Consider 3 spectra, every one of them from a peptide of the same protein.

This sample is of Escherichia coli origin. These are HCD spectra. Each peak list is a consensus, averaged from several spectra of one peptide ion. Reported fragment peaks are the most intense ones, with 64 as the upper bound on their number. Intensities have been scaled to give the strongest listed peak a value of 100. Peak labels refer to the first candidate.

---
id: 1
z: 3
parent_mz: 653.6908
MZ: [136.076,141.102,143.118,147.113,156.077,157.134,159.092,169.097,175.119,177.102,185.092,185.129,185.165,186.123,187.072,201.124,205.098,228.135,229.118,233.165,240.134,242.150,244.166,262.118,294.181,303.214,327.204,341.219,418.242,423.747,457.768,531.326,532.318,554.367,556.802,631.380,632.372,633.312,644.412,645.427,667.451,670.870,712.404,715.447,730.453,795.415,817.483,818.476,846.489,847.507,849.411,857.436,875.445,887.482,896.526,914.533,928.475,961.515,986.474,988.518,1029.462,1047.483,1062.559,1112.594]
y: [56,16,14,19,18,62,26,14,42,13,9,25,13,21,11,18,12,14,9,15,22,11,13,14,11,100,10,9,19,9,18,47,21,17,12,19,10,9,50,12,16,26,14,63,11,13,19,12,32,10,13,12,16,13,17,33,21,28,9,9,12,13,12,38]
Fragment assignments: 175.119 y1, 303.214 y2, 418.242 y3, 531.326 y4, 644.412 y5, 715.447 y6, 846.489 y7, 423.747 y7²⁺, 961.515 y8, 1062.559 y9, 185.129 b2, 157.134 a2, 341.219 int LLN
Possible peptides: {"AIAK[+58.0055]LLNDTDMAIIDKR": "99%"}

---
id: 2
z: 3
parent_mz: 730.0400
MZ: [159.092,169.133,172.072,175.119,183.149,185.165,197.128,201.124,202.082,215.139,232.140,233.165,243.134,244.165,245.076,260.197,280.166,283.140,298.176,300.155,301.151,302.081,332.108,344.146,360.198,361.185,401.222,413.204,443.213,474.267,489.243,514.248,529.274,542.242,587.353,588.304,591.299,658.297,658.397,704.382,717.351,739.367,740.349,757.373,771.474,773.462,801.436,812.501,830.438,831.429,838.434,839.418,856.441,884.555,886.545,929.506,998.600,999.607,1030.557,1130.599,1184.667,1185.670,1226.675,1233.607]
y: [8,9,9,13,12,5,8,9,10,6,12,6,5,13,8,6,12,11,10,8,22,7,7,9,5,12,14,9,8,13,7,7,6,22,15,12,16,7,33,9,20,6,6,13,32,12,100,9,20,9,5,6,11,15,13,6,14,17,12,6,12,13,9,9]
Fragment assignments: 260.197 y2, 591.299 y5, 704.382 y6, 801.436 y7, 401.222 y7²⁺, 1130.599 y10, 1233.607 y11, 202.082 b2, 301.151 b3, 757.373 b7, 856.441 b8, 283.140 b3-H2O, 739.367 b7-H2O, 740.349 b7-NH3, 838.434 b8-H2O, 839.418 b8-NH3, 280.166 int PLS-H2O, 298.176 int PLS, 332.108 int SDE, 344.146 int DEV, 413.204 int PLSD, 443.213 int DEVV, 542.242 int PLSDE
Possible peptides: {"NSVIDEVVVCDTIPLSDEIK": "99%"}

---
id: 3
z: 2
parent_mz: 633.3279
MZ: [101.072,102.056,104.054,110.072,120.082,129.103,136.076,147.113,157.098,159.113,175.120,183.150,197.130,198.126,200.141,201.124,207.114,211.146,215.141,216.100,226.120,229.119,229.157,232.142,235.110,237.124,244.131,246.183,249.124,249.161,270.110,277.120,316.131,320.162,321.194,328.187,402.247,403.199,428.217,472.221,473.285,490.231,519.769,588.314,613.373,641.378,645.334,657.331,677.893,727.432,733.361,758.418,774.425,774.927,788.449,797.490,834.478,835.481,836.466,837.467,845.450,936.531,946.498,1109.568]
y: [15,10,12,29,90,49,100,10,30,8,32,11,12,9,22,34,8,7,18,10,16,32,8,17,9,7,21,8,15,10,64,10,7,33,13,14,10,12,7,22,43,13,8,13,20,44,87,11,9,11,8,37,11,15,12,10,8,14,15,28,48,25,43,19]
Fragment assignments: 175.120 y1, 232.142 y2, 402.247 y4, 473.285 y5, 588.314 y6, 645.334 y7, 758.418 y8, 845.450 y9, 946.498 y10, 1109.568 y11, 157.098 b1, 320.162 b2, 403.199 b3-H2O, 490.231 b4-H2O, 129.103 a1, 201.124 int SL, 136.076 Y immonium
Possible peptides: {"[+43.0058]-LYTSLGDAAVGR": "99%"}

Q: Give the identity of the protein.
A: Ribose-phosphate pyrophosphokinase (prs, P0A717).

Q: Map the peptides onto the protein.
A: LYTSLGDAAVGR (23-34), AIAKLLNDTDMAIIDKR (179-195), NSVIDEVVVCDTIPLSDEIK (263-282).

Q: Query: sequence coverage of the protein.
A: Out of 315 residues, 49; that is 16%.